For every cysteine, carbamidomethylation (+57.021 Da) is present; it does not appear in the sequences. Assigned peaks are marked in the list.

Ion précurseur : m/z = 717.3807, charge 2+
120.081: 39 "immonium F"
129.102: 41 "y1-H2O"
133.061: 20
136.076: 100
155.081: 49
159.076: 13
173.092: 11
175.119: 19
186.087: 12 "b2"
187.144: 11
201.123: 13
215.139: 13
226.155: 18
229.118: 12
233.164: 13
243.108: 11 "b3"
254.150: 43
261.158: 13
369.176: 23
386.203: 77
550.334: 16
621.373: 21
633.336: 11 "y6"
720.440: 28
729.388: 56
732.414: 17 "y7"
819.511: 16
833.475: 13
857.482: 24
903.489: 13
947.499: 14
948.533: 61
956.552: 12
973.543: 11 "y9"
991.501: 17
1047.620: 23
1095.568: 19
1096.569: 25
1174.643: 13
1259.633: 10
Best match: GQGAFLQVAGATWK
Est. probability: 0.70
Could also be: n/a
Observed mass: 1432.747 Da

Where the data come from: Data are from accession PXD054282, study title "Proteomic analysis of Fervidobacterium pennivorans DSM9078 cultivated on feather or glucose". The sample analysed here came from Fervidobacterium pennivorans DSM 9078. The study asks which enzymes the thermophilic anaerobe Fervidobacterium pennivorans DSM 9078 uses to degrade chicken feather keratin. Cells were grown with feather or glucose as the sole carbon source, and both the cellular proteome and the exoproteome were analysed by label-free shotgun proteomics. Sample conditions: strain: DSM 9078; genome: CP003260. Cleaved with trypsin. MS/MS acquired on Orbitrap Exploris 480.